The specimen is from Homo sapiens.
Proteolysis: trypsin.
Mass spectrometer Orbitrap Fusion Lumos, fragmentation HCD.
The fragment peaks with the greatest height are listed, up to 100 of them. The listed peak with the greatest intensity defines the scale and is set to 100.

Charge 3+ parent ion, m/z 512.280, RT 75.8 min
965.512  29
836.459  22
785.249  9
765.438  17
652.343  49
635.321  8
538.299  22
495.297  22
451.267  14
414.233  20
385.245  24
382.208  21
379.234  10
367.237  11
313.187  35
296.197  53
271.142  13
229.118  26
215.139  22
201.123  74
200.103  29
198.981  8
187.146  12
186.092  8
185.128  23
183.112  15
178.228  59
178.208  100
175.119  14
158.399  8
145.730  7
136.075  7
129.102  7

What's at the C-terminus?
Arginine (R).

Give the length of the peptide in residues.
Residues: 12.

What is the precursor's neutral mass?
Mass (neutral) 1533.818 Da, computed as (m/z − 1.00728) × 3.

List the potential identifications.
DLVK[GG]EAINSYIR
Confidence: 0.99
Alternatives: -

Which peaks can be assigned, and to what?
| m/z | ion |
|---|---|
| 175.119 | y1 |
| 451.267 | y3 |
| 538.299 | y4 |
| 652.343 | y5 |
| 836.459 | y7 |
| 965.512 | y8 |
| 229.118 | b2 |
| 635.321 | y5-NH3 |
| 201.123 | a2 |
| 136.075 | imm Y |

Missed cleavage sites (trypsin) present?
Zero.

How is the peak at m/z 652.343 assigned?
The peak at m/z 652.343 is y5: the last 5 residues (NSYIR), charge 1+.